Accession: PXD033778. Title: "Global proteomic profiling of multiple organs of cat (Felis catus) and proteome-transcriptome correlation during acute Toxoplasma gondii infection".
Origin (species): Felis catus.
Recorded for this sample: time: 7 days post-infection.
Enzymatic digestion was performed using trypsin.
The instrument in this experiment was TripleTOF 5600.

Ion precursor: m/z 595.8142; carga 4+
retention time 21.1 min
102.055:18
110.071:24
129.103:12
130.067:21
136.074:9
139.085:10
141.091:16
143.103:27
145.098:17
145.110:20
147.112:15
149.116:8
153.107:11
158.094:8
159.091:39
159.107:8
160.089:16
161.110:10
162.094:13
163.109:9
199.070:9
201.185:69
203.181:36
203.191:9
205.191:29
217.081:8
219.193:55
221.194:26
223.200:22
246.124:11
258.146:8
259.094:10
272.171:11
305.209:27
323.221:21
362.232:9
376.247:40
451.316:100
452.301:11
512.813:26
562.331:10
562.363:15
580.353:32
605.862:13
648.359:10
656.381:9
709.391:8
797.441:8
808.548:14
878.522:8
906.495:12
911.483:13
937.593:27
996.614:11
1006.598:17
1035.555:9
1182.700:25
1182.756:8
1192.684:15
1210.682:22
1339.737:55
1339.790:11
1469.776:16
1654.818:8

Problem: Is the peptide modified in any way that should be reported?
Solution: Yes, the following: an iTRAQ 8-plex tag on the N-terminus, an iTRAQ 8-plex tag on K2 and an iTRAQ 8-plex tag on K12.

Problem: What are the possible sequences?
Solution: [iTRAQ8plex]-AK[iTRAQ8plex]ESWEMNSEEK[iTRAQ8plex] - highly likely

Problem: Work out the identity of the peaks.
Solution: 102.055 (immonium E) | 159.091 (immonium W) | 305.209 (tag ion) | 376.247 (b_1+) | 451.316 (y_1+) | 512.813 (b_4++) | 580.353 (y_2+) | 605.862 (b_5++) | 709.391 (y_3+) | 808.548 (b_2+) | 937.593 (b_3+) | 1006.598 (b_4-H2O+) | 1182.700 (a_5+) | 1192.684 (b_5-H2O+) | 1210.682 (b_5+) | 1339.737 (b_6+) | 1654.818 (b_9-NH3+)

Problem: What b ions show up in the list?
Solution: b1, b2, b3, b4, b5 and b6.